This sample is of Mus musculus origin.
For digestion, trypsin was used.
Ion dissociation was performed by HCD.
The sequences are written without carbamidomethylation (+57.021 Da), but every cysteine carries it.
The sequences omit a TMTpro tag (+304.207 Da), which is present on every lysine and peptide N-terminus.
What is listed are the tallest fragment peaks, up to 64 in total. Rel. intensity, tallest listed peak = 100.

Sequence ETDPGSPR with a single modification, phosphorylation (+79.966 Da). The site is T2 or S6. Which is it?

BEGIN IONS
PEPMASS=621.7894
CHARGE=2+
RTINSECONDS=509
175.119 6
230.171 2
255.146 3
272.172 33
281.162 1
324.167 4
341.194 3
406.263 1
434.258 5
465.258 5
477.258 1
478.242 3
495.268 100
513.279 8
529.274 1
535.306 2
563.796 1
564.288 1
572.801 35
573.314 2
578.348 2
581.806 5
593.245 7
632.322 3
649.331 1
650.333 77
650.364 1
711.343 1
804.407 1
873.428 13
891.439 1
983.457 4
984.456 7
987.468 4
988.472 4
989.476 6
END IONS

The assignment to S6 agrees with b2 at 535.306, y5 at 593.245 and b3 at 650.333, while the assignment to T2 does not. ETDPGS[+79.9663]PR, modified at S6.

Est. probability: 99%
Explained peaks:
ion	m/z
y1	175.119
y2-17	255.146
y2	272.172
y3-98	341.194
a1	406.263
b1	434.258
y5-98	495.268
b2	535.306
parent-98^2	572.801
y5	593.245
b3-18	632.322
b3	650.333
y7-98	711.343
b5	804.407
b6-98	873.428